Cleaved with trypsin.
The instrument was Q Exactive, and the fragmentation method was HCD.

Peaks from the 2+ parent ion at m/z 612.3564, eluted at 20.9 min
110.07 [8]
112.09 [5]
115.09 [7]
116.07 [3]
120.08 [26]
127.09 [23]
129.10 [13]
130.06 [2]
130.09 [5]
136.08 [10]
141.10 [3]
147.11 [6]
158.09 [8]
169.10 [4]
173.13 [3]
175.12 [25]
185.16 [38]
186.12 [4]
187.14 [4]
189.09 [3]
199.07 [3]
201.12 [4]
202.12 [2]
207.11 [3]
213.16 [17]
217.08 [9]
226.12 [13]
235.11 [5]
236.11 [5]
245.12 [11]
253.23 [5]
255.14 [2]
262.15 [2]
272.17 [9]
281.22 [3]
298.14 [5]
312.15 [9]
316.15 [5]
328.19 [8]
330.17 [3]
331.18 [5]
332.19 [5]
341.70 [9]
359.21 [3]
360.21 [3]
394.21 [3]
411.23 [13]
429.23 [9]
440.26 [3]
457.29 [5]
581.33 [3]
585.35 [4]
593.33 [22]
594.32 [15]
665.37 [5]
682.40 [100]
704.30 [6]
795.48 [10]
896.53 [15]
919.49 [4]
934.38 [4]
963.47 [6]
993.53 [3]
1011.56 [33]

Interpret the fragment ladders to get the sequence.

The precursor is at m/z 612.3564, its charge is 2+, and its neutral mass is 1222.698 Da.

y fragments, read from the C-terminus, starting with one water and one proton (19.018):
y1 175.12: +156.10 = R
y2 272.17: +97.05 = P
y3 457.29: +185.12 = K(+57.02)
y4 585.35: +128.06 = Q
y5 682.40: +97.05 = P
y6 795.48: +113.08 = L/I
y7 896.53: +101.05 = T
y8 1011.56: +115.03 = D
Subtract the last y ion from the whole peptide (MH+): 212.15 = a gap (could be L/I + V, in either order)

The b series is read from the N-terminus and starts from a proton (1.007):
b2 213.16: +212.15 = a gap (could be L/I + V, in either order)
b3 328.19: +115.03 = D
b4 429.23: +101.04 = T

These steps get as far as <212.15>DTLPQK[Carbamidomethyl]PR, leaving the gaps open. Read L as L or I.

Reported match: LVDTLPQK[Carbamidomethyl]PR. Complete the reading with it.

LV accounts for the 212.15 gap (calc. 212.152).
Calculated mass 1222.703 Da; observed 1222.698 Da.

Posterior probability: 90%
Peak annotations:
* 112.09 = Imm-R-NH3
* 158.09 = y1-NH3
* 175.12 = y1
* 185.16 = a2
* 189.09 = int. DT-CO
* 199.07 = int. DT-H2O
* 213.16 = b2
* 217.08 = int. DT
* 226.12 = int. PQ
* 255.14 = y2-NH3
* 272.17 = y2
* 298.14 = int. VDT-H2O
* 312.15 = int. DTL-H2O
* 316.15 = int. VDT
* 328.19 = b3
* 330.17 = int. DTL
* 341.70 = y5++
* 429.23 = b4
* 440.26 = y3-NH3
* 457.29 = y3
* 585.35 = y4
* 665.37 = y5-NH3
* 682.40 = y5
* 795.48 = y6
* 896.53 = y7
* 1011.56 = y8